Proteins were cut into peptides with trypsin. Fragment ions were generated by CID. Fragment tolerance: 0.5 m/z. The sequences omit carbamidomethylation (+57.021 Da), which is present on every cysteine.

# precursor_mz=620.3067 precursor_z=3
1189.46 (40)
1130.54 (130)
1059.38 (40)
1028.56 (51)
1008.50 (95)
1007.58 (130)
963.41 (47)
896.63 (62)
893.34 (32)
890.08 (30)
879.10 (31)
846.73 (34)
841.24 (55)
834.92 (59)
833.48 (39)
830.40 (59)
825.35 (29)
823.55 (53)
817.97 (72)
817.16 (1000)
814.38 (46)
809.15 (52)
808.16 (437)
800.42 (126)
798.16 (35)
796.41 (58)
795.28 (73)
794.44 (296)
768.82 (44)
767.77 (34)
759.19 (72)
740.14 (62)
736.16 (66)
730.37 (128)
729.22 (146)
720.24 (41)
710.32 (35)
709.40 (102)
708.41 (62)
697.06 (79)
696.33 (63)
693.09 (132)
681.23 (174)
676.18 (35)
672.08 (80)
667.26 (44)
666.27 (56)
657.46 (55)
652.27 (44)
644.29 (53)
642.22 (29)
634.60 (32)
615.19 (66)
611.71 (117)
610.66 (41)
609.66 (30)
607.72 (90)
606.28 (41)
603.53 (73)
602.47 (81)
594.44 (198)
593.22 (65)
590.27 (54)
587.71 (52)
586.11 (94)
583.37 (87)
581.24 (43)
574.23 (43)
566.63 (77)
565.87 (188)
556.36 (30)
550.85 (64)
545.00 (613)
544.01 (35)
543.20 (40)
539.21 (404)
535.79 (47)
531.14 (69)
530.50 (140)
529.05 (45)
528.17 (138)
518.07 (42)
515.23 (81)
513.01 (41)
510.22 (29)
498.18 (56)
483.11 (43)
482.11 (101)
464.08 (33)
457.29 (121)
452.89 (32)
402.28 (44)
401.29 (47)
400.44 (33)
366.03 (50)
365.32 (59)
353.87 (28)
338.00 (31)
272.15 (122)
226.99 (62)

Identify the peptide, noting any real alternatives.
ILPWGEEAYAGGSANAPR (prob. 0.99)

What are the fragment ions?
m/z 817.16: y(16)²⁺
m/z 794.44: b(16)²⁺
m/z 594.44: b(11)²⁺
m/z 565.87: b(10)²⁺
m/z 729.22: y(8)
m/z 530.50: b(9)²⁺
m/z 528.17: y(5)
m/z 693.09: b(14)-H2O²⁺
m/z 1130.54: b(10)
m/z 800.42: y(9)
m/z 272.15: y(2)
m/z 457.29: y(4)
m/z 482.11: y(10)²⁺
m/z 696.33: b(6)
m/z 963.41: y(10)
m/z 529.05: y(5)+i
m/z 825.35: b(7)